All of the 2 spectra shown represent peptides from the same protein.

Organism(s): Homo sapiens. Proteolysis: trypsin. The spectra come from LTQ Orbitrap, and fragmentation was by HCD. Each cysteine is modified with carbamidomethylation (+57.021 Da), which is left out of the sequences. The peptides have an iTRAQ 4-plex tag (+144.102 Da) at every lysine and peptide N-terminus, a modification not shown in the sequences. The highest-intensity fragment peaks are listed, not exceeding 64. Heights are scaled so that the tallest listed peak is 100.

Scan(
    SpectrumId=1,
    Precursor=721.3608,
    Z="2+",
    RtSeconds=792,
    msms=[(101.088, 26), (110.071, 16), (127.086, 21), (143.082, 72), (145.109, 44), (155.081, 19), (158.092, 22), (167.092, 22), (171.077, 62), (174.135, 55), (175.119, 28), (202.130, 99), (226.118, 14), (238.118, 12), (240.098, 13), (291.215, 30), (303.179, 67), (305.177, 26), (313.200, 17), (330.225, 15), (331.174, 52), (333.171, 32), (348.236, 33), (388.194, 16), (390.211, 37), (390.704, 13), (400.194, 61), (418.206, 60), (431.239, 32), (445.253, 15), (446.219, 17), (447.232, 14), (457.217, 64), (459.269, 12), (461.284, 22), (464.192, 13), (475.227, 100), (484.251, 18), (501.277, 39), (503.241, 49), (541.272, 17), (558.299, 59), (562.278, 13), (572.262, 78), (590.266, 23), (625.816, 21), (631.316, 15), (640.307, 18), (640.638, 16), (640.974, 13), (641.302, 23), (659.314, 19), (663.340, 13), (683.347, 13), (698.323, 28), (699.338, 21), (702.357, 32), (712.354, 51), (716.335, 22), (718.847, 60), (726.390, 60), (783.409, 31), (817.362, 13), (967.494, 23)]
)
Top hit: GESGPSGPAGPTGAR (confident, 99%)
Peak assignments: 175.119 is y1, 303.179 is y3, 501.277 is y5, 558.299 is y6, 726.390 is y8, 783.409 is y9, 967.494 is y11, 484.251 is y11^2, 202.130 is b1, 331.174 is b2, 418.206 is b3, 475.227 is b4, 659.314 is b6, 716.335 is b7, 158.092 is y1-17, 541.272 is y6-17, 400.194 is b3-18, 457.217 is b4-18, 641.302 is b6-18, 698.323 is b7-18, 174.135 is a1, 390.211 is a3, 447.232 is a4, 631.316 is a6, 712.354 is p-18^2, 127.086 is GP-28 internal, 155.081 is GP internal, 226.118 is GPA internal, 145.109 is intact tag

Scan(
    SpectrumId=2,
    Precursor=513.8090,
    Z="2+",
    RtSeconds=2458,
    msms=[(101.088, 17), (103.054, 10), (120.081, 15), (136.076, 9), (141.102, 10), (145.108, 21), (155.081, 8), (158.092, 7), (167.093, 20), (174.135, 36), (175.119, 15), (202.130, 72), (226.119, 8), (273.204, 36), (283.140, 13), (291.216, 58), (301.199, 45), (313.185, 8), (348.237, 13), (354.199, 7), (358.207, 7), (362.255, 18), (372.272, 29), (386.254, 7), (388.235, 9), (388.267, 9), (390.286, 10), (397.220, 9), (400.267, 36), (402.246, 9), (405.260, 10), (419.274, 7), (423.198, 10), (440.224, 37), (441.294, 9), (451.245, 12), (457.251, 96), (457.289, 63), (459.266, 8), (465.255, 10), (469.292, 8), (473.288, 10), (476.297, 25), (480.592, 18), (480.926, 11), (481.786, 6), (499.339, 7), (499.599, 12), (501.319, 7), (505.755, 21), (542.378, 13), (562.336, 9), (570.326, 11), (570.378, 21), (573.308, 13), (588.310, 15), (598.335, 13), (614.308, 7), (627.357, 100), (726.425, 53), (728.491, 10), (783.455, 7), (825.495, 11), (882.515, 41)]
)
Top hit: GVVGLPGQR (confident, 99%)
Peak assignments: 175.119 is y1, 457.251 is y4, 627.357 is y6, 726.425 is y7, 825.495 is y8, 202.130 is b1, 301.199 is b2, 400.267 is b3, 457.289 is b4, 570.378 is b5, 158.092 is y1-17, 440.224 is y4-17, 174.135 is a1, 273.204 is a2, 372.272 is a3, 542.378 is a5, 155.081 is PG internal, 283.140 is PGQ internal, 145.108 is intact tag

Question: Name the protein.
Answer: Collagen alpha-1(I) chain (COL1A1, P02452).

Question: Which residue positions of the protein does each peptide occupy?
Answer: GESGPSGPAGPTGAR (782-796), GVVGLPGQR (959-967).

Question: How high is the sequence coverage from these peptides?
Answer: 24 of 1464 amino acid residues (2%).